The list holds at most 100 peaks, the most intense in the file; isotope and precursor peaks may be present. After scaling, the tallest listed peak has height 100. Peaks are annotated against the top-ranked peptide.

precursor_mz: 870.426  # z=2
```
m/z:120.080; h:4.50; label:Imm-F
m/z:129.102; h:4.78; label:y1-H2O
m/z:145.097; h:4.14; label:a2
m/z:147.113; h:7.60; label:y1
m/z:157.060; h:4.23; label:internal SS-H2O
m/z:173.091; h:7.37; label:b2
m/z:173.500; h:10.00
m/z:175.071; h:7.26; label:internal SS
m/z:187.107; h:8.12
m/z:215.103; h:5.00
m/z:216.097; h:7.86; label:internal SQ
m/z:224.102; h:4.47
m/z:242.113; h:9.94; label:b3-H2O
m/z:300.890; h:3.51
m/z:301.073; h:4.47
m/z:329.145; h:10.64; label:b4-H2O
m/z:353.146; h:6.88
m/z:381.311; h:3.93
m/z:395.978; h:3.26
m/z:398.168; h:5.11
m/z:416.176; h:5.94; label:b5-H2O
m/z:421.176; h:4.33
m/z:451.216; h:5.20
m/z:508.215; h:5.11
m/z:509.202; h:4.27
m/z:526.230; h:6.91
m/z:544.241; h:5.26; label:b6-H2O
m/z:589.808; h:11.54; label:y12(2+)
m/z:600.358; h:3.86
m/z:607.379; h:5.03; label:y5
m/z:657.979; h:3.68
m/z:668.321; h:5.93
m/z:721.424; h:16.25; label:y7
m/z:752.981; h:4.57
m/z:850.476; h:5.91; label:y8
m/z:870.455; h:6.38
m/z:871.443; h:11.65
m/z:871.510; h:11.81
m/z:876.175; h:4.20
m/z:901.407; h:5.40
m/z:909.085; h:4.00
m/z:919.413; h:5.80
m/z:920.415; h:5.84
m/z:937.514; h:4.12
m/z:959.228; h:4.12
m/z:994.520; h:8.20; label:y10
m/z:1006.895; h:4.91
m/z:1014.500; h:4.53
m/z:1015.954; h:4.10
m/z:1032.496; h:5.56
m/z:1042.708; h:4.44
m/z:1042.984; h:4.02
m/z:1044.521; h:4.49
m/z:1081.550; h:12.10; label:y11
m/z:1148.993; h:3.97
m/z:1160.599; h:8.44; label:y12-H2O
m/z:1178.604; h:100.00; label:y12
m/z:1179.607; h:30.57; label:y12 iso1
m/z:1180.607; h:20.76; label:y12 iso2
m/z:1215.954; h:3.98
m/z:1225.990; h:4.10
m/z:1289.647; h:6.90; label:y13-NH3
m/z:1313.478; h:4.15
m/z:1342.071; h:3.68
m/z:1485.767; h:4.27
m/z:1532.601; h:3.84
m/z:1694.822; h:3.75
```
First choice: ATSSSQPSGSEGGSFLLK
Assignment confidence: 99%
Other possibilities: -
Modifications: none
Molecular formula: C73H118N20O29
Calculated monoisotopic mass: 1738.8374 Da
Backbone bonds with an ion: 8 of 17
Observed mass: 1738.837 Da

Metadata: The specimen is from Mus musculus. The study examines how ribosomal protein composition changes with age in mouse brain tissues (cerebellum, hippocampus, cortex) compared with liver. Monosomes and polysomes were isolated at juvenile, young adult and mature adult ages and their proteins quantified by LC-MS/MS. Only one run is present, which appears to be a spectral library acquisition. Experimental condition: strain: CD-1 IGS. The sample was digested using trypsin. These spectra were measured on Orbitrap Fusion.